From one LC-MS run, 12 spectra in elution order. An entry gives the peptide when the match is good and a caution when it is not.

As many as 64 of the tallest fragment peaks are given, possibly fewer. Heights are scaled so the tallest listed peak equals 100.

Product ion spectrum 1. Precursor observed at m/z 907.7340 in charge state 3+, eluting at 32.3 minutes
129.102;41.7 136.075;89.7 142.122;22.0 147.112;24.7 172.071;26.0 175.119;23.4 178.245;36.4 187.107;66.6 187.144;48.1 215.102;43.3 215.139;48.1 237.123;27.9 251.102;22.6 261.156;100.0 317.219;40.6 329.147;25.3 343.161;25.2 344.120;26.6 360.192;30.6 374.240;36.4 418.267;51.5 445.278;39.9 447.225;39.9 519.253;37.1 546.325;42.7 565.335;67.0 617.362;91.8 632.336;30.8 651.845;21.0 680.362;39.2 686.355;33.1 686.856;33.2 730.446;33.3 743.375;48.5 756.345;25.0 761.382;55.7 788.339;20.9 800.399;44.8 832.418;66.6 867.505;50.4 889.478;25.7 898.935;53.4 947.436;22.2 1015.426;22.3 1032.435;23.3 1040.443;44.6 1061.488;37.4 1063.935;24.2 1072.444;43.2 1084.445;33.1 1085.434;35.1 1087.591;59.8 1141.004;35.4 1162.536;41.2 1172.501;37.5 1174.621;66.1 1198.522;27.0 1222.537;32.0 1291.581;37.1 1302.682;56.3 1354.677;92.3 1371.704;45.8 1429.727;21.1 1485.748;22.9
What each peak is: 175.119 is y1 +R | 519.253 is y4 +TNE | 632.336 is y5 +I | 761.382 is y6 +E | 832.418 is y7 +A | 947.436 is y8 +D | 1061.488 is y9 +N | 1162.536 is y10 +T | 1291.581 is y11 +E | 788.339 is y13^2 +HM(+15.99) | 1015.426 is y17^2 | 1072.444 is y18^2 +N | 1172.501 is y20^2 +SI | 215.139 is b2 +LT | 743.375 is y6-18 | 756.345 is y13-64^2 | 1040.443 is y18-64^2 | 1063.935 is y18-17^2 | 360.192 is b3-18 | 447.225 is b4-18 | 187.144 is a2 | 136.075 is immonium Y
Match: LTYSINAMHN(+0.98)HM(+15.99)ETNDAEITNER [0.85]

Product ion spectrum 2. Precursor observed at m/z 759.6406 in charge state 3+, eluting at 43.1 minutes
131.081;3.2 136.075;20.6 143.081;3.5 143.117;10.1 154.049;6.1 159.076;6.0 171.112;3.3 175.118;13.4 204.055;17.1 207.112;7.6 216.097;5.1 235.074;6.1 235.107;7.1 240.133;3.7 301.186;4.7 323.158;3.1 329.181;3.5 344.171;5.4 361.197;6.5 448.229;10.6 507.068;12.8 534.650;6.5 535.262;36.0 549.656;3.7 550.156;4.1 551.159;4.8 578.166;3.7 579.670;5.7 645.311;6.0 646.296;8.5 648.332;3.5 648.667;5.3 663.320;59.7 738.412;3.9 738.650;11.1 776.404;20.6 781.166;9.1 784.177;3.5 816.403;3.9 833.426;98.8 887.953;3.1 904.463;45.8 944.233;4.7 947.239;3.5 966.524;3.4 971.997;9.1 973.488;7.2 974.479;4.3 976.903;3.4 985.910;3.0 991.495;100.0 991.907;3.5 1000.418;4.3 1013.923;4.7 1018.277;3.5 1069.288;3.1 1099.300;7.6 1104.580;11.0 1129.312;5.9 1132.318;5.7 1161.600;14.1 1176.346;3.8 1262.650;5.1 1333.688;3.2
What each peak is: 175.118 is y1 +R | 361.197 is y2 +W | 448.229 is y3 +S | 535.262 is y4 +S | 663.320 is y5 +Q | 776.404 is y6 +I | 833.426 is y7 +G | 904.463 is y8 +A | 991.495 is y9 +S | 1104.580 is y10 +L | 1161.600 is y11 +G | 1262.650 is y12 +T | 1333.688 is y13 +A | 235.074 is b2 +SM(+15.99) | 781.166 is b6 | 944.233 is b7 +Y | 344.171 is y2-17 | 645.311 is y5-18 | 646.296 is y5-17 | 323.158 is y5-18^2 | 816.403 is y7-17 | 973.488 is y9-18 | 131.081 is TG-28 internal | 143.117 is GL-28 internal | 159.076 is TG internal | 171.112 is GL internal | 207.112 is YA-28 internal | 216.097 is QS internal | 235.107 is YA internal | 329.181 is IQS internal | 136.075 is immonium Y
Match: SM(+15.99)SENYYATGLSAGIQSSWR with an iron(III) ion in place of three protons (+52.911 Da); the site is not settled [0.45]; alternatively SM(+15.99)SENYYATGISAGIQSSWR + an iron(III) ion in place of three protons (+52.911 Da) (site open) [0.45]
Leucine and isoleucine cannot be told apart here.

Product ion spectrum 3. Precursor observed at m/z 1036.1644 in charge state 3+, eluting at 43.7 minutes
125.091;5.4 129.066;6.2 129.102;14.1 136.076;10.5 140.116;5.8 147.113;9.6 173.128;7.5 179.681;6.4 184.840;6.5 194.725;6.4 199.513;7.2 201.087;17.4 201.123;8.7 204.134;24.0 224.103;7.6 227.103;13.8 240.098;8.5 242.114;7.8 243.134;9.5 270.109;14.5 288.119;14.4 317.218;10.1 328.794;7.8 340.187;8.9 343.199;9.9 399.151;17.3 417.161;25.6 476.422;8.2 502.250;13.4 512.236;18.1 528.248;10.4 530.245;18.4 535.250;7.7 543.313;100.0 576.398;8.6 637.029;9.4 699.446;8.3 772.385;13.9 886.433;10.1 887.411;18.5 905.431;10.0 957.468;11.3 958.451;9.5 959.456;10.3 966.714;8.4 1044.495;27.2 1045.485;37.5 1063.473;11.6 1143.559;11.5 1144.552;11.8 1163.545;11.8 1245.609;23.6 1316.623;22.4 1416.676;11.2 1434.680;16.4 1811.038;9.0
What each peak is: 147.113 is y1 +K | 204.134 is y2 +G | 317.218 is y3 +I | 543.313 is y5 +PE | 772.385 is y7 +ND | 887.411 is y8 +N(+0.98) | 958.451 is y9 +A | 1045.485 is y10 +S | 1144.552 is y11 +V | 1245.609 is y12 +T | 1316.623 is y13 +A | 288.119 is b3 +ESA | 417.161 is b4 +E | 530.245 is b5 +I | 1434.680 is b13 | 129.102 is y1-18 | 270.109 is b3-18 | 399.151 is b4-18 | 512.236 is b5-18 | 1416.676 is b13-18 | 502.250 is a5 | 173.128 is TV-28 internal | 201.087 is AE internal | 201.123 is TV internal | 227.103 is PE internal | 243.134 is EI internal | 340.187 is PEI internal | 136.076 is immonium Y | 959.456 is y9 M+1
Match: ESAEIVGDNYDKIEQVATVSAN(+0.98)NDPEIGK [0.90]

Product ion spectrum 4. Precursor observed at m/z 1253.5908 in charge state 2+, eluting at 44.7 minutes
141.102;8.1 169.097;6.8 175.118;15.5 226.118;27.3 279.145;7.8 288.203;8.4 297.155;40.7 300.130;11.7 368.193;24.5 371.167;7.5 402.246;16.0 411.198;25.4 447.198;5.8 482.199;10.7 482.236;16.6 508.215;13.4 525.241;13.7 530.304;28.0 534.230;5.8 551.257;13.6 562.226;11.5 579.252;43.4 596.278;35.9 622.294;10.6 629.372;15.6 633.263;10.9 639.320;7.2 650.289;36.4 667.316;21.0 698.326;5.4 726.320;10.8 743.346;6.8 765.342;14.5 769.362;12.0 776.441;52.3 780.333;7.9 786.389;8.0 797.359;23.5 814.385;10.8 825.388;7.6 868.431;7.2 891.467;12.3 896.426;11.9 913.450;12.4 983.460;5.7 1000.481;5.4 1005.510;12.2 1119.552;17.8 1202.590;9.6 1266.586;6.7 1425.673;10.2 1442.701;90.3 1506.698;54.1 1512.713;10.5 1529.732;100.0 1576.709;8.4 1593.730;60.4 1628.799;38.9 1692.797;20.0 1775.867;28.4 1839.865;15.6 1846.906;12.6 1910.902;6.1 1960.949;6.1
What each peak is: 175.118 is y1 +R | 288.203 is y2 +L | 402.246 is y3 +N | 530.304 is y4 +Q | 629.372 is y5 +V | 776.441 is y6 +F | 891.467 is y7 +D | 1005.510 is y8 +N | 1119.552 is y9 +N | 1266.586 is y10 +M(+15.99) | 1506.698 is y12 +PE(+14.02) | 1593.730 is y13 +S | 1692.797 is y14 +V | 1839.865 is y15 +F | 1910.902 is y16 +A | 169.097 is b2 +AP | 297.155 is b3 +Q | 368.193 is b4 +A | 482.236 is b5 +N | 596.278 is b6 +N | 667.316 is b7 +A | 814.385 is b8 +F | 913.450 is b9 +V | 1000.481 is b10 +S | 1202.590 is y10-64 | 1442.701 is y12-64 | 1529.732 is y13-64 | 1576.709 is y13-17 | 1628.799 is y14-64 | 1775.867 is y15-64 | 1846.906 is y16-64 | 1960.949 is y17-64 | 279.145 is b3-18 | 579.252 is b6-17 | 650.289 is b7-17 | 896.426 is b9-17 | 983.460 is b10-17 | 141.102 is a2 | 639.320 is a7 | 786.389 is a8 | 226.118 is PQ internal | 300.130 is ANN internal | 371.167 is ANNA internal | 411.198 is PQAN internal | 447.198 is NNAF internal | 525.241 is PQANN internal
Match: APQANNAFVSPE(+14.02)M(+15.99)NNDFVQNLR [0.85]

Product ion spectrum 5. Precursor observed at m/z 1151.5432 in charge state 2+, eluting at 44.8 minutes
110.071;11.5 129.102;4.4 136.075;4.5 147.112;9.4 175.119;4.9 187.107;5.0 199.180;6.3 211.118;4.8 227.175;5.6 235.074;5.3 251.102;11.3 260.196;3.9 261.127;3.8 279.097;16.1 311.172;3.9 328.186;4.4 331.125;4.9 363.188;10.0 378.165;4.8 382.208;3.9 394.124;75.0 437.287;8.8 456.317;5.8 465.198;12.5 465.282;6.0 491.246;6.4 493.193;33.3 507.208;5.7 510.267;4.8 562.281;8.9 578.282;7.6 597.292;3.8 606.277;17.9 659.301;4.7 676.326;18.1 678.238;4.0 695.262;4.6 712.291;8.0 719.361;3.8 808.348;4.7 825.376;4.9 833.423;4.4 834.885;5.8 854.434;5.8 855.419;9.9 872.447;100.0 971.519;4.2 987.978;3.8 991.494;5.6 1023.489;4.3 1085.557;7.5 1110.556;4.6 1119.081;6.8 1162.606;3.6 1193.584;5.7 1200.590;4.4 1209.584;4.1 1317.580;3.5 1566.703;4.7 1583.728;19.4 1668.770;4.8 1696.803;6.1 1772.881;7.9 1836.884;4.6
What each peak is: 147.112 is y1 +K | 363.188 is y3 +SE | 491.246 is y4 +Q | 562.281 is y5 +A | 676.326 is y6 +N | 872.447 is y8 +PV | 971.519 is y9 +V | 1085.557 is y10 +N | 1200.590 is y11 +D | 1583.728 is y15 | 1696.803 is y16 +I | 279.097 is b2 +DY | 394.124 is b3 +D | 493.193 is b4 +V | 606.277 is b5 +L | 719.361 is b6 +I | 129.102 is y1-18 | 659.301 is y6-17 | 854.434 is y8-18 | 855.419 is y8-17 | 1566.703 is y15-17 | 251.102 is a2 | 465.198 is a4 | 578.282 is a5 | 199.180 is LI-28 internal | 227.175 is LI internal | 311.172 is NVP internal | 328.186 is DVL internal | 378.165 is YDV internal | 382.208 is PVNA internal | 510.267 is PVNAQ internal | 136.075 is immonium Y
Match: DYDVLIEGNT(-18.01)DNVPVNAQSEK [0.45]; alternatively DYDVLIE(-18.01)GNTDNVPVNAQSEK [0.35]; alternatively DYDVLIEGNTD(-18.01)NVPVNAQSEK [0.05]
Localization is not certain.

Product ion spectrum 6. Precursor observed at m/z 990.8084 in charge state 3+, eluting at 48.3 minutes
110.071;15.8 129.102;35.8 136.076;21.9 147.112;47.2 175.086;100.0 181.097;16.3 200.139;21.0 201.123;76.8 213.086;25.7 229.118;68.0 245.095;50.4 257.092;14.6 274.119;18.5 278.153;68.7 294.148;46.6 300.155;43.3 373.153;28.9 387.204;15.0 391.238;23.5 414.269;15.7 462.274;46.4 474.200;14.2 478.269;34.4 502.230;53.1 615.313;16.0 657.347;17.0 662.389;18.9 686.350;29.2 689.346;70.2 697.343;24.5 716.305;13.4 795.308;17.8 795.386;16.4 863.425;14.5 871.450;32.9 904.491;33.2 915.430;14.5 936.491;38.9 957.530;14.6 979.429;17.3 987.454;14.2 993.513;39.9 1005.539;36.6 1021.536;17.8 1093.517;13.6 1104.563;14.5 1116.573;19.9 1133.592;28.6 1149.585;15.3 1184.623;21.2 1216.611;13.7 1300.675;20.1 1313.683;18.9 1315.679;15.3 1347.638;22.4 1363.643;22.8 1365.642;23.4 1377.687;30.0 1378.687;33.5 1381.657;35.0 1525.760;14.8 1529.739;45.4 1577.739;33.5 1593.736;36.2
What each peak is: 147.112 is y1 +K | 278.153 is y2 +M | 391.238 is y3 +I | 462.274 is y4 +A | 662.389 is y6 +SI | 904.491 is y8 +NQ | 1005.539 is y9 +T | 1133.592 is y10 +Q | 1377.687 is y12 +PM(+15.99) | 689.346 is y12^2 | 795.386 is y14^2 +PD | 229.118 is b2 +DL | 300.155 is b3 +A | 1381.657 is b13 | 1593.736 is b15 +PD | 129.102 is y1-18 | 1116.573 is y10-17 | 1313.683 is y12-64 | 657.347 is y12-64^2 | 1525.760 is y14-64 | 1363.643 is b13-18 | 201.123 is a2 | 373.153 is PM(+15.99)Q internal | 474.200 is PM(+15.99)QT internal | 716.305 is PM(+15.99)QTNQ internal | 110.071 is immonium H | 1378.687 is y12 M+1
Match: DLAWIALHGPM(+31.99)GSPDPM(+15.99)QTNQSIAIMK [0.20]; alternatively DLAW(+31.99)IALHGPMGSPDPM(+15.99)QTNQSIAIMK [0.15]
Localization is not certain.

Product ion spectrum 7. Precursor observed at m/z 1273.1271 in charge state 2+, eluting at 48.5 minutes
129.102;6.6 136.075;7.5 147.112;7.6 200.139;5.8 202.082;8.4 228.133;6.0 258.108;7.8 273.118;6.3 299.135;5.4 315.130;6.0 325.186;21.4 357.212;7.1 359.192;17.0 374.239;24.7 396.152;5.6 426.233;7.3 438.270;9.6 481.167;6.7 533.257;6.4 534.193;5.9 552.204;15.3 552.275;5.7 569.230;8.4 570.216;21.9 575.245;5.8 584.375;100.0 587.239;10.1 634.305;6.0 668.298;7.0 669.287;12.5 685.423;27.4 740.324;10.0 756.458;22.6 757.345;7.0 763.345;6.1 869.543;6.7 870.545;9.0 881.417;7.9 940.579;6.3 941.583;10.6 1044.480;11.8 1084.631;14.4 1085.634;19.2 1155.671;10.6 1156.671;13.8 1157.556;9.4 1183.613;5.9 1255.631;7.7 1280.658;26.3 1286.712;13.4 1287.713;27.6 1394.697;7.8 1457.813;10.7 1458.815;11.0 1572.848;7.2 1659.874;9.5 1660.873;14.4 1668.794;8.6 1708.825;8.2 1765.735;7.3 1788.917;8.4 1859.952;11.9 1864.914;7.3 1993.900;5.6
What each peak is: none
Match: not identified

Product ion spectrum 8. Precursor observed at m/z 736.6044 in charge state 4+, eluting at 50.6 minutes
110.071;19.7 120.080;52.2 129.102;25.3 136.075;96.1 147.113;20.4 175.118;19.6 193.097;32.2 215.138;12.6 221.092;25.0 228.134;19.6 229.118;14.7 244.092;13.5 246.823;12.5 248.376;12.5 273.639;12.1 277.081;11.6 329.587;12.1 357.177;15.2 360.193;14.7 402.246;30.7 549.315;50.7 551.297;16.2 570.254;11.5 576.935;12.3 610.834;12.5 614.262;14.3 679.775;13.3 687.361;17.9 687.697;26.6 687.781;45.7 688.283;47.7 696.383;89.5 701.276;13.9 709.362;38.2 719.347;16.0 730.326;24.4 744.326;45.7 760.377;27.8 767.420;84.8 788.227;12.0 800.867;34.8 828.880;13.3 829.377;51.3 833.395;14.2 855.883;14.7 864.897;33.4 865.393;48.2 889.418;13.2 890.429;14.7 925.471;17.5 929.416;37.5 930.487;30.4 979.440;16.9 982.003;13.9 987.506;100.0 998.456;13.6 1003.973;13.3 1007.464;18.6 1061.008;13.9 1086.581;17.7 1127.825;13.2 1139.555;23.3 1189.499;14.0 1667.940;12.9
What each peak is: 175.118 is y1 +R | 402.246 is y3 +IN | 549.315 is y4 +F | 696.383 is y5 +F | 767.420 is y6 +A | 930.487 is y7 +Y | 987.506 is y8 +G | 1086.581 is y9 +V | 998.456 is b8 | 614.262 is b10^2 +ND | 687.781 is b11^2 +M(+15.99) | 744.326 is b12^2 +L | 800.867 is b13^2 +L | 829.377 is b14^2 +G | 864.897 is b15^2 +A | 576.935 is b15^3 | 929.416 is b16^2 +E | 1007.464 is b18^2 +VG | 855.883 is b15-18^2 | 193.097 is GY-28 internal | 221.092 is GY internal | 228.134 is IN internal | 229.118 is EV internal | 357.177 is GAEV internal | 110.071 is immonium H | 120.080 is immonium F | 136.075 is immonium Y | 688.283 is b11^2 M+1 | 865.393 is b15^2 M+1
Match: FLHAN(+0.98)HNYNDM(+15.99)LLGAEVGYAFFINR [0.40]; alternatively FLHANHN(+0.98)YNDM(+15.99)LLGAEVGYAFFINR [0.40]; alternatively FLHANHNYN(+0.98)DM(+15.99)LLGAEVGYAFFINR [0.15]
Localization is not certain.

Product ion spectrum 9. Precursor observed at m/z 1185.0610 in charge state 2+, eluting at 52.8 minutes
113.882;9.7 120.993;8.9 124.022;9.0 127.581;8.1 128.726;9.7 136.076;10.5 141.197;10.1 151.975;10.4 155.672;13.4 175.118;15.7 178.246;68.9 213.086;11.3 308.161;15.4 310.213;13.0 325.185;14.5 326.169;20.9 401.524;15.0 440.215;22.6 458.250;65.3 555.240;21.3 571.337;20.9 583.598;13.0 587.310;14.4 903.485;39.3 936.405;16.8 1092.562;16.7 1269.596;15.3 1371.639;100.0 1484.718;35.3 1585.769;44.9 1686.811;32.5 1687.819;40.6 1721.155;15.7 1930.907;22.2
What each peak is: 175.118 is y1 +R | 458.250 is y3 +PW | 571.337 is y4 +L | 903.485 is y7 +FGQ | 1371.639 is y12 | 1484.718 is y13 +L | 1585.769 is y14 +T | 1686.811 is y15 +T | 213.086 is b2 +DP | 326.169 is b3 +I | 440.215 is b4 +N | 555.240 is b5 +D | 308.161 is b3-18 | 325.185 is PIN internal | 1687.819 is y15 M+1
Match: DPINDQTTLEGAND(-18.01)FGQLPWR [0.60]; alternatively DPINDQTTLE(-18.01)GANDFGQLPWR [0.30]
Localization is not certain.

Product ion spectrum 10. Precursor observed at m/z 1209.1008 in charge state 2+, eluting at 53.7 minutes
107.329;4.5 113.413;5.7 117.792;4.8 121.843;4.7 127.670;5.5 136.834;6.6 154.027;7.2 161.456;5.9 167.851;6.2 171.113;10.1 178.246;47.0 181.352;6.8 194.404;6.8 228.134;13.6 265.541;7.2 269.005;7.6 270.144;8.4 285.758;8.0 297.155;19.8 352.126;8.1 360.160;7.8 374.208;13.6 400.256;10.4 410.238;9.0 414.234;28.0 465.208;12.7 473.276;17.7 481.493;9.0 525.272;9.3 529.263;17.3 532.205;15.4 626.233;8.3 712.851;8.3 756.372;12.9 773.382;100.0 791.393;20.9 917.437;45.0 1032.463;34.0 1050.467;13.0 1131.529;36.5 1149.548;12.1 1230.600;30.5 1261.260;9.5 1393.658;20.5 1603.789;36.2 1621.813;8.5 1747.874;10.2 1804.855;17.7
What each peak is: none
Match: none found

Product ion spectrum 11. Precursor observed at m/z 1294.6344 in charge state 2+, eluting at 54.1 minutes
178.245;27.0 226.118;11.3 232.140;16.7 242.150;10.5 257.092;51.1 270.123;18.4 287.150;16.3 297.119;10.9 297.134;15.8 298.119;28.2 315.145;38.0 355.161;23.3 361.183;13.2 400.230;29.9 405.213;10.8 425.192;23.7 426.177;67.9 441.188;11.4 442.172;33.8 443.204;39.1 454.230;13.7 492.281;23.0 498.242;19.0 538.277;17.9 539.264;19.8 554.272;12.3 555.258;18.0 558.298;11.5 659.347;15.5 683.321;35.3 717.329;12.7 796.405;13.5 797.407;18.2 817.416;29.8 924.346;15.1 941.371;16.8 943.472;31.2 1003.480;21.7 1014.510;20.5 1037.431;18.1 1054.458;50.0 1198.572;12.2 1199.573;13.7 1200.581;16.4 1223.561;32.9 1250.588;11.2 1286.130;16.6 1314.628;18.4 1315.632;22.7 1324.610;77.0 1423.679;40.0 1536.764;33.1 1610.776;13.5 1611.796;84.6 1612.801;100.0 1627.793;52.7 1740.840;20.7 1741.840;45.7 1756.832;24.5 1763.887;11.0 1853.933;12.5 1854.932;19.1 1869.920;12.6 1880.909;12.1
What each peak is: 232.140 is y2 +GR | 361.183 is y3 +E | 498.242 is y4 +H | 683.321 is y6 +GQ | 796.405 is y7 +L | 943.472 is y8 +F | 1014.510 is y9 +A | 1200.581 is y10 +W | 1314.628 is y11 +N | 1627.793 is y14 +P(+15.99)SI | 1756.832 is y15 +E | 1869.920 is y16 +I | 315.145 is b2 +QW | 443.204 is b3 +Q | 1610.776 is y14-17 | 297.134 is b2-18 | 298.119 is b2-17 | 425.192 is b3-18 | 426.177 is b3-17 | 538.277 is b4-18 | 539.264 is b4-17 | 1198.572 is b20-18^2 | 287.150 is a2 | 1286.130 is precursor-17^2 | 405.213 is QIY internal | 1315.632 is y11 M+1
Match: QWQIYIEP(+15.99)SINWAFLGQHEGR [0.55]

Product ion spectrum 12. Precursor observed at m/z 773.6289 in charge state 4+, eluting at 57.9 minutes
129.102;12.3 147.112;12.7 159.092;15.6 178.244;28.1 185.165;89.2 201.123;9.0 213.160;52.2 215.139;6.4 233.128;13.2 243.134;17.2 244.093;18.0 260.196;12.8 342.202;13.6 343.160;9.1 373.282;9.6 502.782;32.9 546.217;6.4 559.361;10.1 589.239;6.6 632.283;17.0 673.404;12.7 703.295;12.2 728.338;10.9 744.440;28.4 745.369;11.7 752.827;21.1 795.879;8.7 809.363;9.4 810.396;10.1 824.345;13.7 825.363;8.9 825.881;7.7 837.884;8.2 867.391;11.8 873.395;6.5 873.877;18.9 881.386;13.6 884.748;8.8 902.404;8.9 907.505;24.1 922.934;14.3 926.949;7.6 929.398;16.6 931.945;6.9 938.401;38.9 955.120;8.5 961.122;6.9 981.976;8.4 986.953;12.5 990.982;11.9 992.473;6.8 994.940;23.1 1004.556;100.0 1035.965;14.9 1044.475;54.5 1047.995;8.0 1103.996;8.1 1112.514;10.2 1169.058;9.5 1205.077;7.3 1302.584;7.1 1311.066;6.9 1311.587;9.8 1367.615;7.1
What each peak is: 147.112 is y1 +K | 260.196 is y2 +L | 373.282 is y3 +I | 559.361 is y4 +W | 673.404 is y5 +N | 744.440 is y6 +A | 907.505 is y7 +Y | 1004.556 is y8 +P | 502.782 is y8^2 | 1047.995 is y17^2 | 1112.514 is y18^2 +E | 1169.058 is y19^2 +L | 213.160 is b2 +VL | 342.202 is b3 +E | 129.102 is y1-18 | 1103.996 is y18-17^2 | 185.165 is a2 | 215.139 is LE-28 internal | 243.134 is LE internal | 244.093 is NE internal | 343.160 is EVN internal | 632.283 is PYANW internal | 745.369 is PYANWI internal | 159.092 is immonium W
Match: VLEVNEALEDQPELINQDPYANWILK + a calcium ion in place of two protons (+37.947 Da) (site open) [0.90]

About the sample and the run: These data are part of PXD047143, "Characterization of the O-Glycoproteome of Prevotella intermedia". Organism: Prevotella intermedia ATCC 25611 = DSM 20706. Experimental condition: strain: ATCC 25611. For digestion, trypsin was used. Acquisition was done on Orbitrap Fusion Lumos.